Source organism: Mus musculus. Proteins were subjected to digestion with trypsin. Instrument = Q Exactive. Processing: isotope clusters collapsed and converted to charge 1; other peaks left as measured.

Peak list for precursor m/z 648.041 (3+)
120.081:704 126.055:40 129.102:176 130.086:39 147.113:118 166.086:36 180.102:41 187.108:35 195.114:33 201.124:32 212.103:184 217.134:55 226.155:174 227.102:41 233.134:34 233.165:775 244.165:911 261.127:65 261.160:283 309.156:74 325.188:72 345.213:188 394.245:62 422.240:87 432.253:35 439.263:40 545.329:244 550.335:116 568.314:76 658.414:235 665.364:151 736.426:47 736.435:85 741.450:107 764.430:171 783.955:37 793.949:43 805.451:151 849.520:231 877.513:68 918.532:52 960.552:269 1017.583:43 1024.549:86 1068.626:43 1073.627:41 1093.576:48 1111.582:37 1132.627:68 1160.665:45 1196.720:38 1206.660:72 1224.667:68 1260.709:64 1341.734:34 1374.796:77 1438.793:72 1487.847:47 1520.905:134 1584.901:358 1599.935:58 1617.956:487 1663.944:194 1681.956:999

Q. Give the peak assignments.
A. 1681.96 y15; 244.17 y2; 233.17 a2; 120.08 immonium F; 1617.96 y15-CH4SO; 1584.90 y14; 261.16 b2; 545.33 y5; 658.41 y6; 1663.94 y15-H2O; 345.21 y3; 212.10 int(PN); 129.10 y1-H2O; 226.16 y2-H2O; 805.45 y7; 665.36 b6-NH3; 1520.91 y14-CH4SO; 147.11 y1; 550.34 int(PPNIK); 741.45 y7-CH4SO; 422.24 int(PPNI); 309.16 int(PPN); 325.19 int(PNI); 1132.63 y10; 261.13 int(LM(ox)); 918.53 y8; 1487.85 y13; 1068.63 y10-CH4SO; 130.09 y1-NH3; 1196.72 y11-CH4SO; 783.96 y14-H2O(2+); 233.13 int(LM(ox)-CO); 195.11 int(PP); 201.12 int(IS)

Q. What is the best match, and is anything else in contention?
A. IFPPNIKDVLM(ox)ISLTPK
P(correct): 99%
Other candidates: -

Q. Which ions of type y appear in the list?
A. y1, y2, y3, y5, y6, y7, y8, y10, y13, y14 and y15.

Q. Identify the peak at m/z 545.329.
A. For m/z 545.329, the assignment is y5: the last 5 residues (SLTPK), charge 1+.